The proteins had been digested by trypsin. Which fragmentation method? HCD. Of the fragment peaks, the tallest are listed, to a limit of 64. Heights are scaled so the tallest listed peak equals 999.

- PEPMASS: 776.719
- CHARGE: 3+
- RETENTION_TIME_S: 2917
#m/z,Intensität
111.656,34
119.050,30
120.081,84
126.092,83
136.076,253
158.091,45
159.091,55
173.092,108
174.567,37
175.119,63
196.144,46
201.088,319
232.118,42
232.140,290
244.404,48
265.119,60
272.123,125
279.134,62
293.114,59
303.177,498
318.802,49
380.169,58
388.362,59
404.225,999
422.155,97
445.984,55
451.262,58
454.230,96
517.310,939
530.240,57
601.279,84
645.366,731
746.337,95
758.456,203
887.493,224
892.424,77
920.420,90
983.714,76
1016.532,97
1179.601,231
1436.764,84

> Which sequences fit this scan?
DEAEALYQTKYQ(deam)ELQITAGR
Confidence: 99%

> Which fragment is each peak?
{"y1": 175.119, "y2": 232.140, "y3": 303.177, "y4": 404.225, "y5": 517.310, "y6": 645.366, "y7": 758.456, "y8": 887.493, "y9": 1016.532, "y10": 1179.601, "y1-NH3": 158.091, "int. TA": 173.092, "int. EA": 201.088, "int. YQ(deam)-CO": 265.119, "int. AEA": 272.123, "int. YQ(deam)": 293.114, "int. YQ(deam)E": 422.155, "imm Y": 136.076}

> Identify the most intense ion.
For m/z 404.225, the assignment is y4: the last 4 residues (TAGR), charge 1+.

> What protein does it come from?
Keratin, type II cytoskeletal 1b (KRT77, Q7Z794), residues 351 to 370.